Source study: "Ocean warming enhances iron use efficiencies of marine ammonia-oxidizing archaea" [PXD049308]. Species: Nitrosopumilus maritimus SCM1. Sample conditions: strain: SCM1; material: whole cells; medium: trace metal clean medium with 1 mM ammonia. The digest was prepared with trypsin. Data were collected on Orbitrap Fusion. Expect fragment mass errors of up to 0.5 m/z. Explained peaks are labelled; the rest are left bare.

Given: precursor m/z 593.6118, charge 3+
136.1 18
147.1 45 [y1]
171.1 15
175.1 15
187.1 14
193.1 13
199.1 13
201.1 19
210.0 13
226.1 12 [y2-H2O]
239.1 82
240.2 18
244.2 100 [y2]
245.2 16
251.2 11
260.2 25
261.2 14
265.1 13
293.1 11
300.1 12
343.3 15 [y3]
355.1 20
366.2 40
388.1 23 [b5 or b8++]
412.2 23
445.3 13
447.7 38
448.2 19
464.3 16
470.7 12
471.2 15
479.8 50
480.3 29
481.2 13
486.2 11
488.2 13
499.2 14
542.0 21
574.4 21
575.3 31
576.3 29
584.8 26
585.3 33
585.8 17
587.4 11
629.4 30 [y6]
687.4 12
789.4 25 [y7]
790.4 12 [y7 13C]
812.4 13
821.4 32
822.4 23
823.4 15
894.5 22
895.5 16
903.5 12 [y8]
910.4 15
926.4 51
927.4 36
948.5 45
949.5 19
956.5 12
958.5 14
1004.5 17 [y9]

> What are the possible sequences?
GSSGVVQC[Carbamidomethyl]TNC[Carbamidomethyl]GQTVPK
Reliability: 99%
Alternative assignments: nothing close

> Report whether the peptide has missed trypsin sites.
No, none.